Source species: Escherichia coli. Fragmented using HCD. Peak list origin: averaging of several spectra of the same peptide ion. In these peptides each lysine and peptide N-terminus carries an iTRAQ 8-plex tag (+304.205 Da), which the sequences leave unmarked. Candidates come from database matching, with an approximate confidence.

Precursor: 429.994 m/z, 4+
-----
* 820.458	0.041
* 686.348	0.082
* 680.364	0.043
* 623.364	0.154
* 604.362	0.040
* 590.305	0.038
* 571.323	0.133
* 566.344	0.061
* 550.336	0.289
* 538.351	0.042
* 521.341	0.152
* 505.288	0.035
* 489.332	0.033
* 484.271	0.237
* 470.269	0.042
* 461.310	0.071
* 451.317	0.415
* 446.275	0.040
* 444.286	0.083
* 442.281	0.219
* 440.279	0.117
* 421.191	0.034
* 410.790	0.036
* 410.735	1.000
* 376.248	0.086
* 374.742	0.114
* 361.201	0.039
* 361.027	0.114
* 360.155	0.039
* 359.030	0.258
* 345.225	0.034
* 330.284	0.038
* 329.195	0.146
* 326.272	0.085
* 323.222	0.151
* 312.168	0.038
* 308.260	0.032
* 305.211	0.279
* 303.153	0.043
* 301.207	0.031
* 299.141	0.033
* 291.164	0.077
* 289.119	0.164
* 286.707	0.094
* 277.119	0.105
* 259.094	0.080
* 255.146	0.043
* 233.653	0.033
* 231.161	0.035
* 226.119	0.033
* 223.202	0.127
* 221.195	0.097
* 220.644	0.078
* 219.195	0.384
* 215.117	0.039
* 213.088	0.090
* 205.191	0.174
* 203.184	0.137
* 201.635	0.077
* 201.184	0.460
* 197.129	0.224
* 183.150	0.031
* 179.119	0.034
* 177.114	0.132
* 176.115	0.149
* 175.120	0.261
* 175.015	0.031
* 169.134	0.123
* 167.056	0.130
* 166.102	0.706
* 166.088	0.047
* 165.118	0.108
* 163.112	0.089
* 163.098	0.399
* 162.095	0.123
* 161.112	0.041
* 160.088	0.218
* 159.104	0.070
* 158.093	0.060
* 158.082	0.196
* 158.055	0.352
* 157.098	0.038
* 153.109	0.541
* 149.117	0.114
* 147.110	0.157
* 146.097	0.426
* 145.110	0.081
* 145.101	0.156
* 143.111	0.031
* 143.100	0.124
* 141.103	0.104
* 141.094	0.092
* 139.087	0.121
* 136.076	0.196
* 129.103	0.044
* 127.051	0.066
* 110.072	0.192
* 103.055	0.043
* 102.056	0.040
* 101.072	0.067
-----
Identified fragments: 451.32 = y1 | 538.35 = y2 | 461.31 = b1 | 231.16 = b1^2 | 820.46 = b4 | 410.74 = b4^2 | 484.27 = b5^2 | 590.31 = b7^2 | 305.21 = intact tag
Assignment: RPFDFPDSK (high)
Mods: only the fixed ones; Elemental formula: C65[13C]14H121N19[15N]2O21; Monoisotopic mass: 1715.9456 Da; Share of listed intensity explained: 16%; Bonds covered: 5 of 8; Source protein: Penicillin-binding protein 1B (mrcB, P02919); Protein's organism: Escherichia coli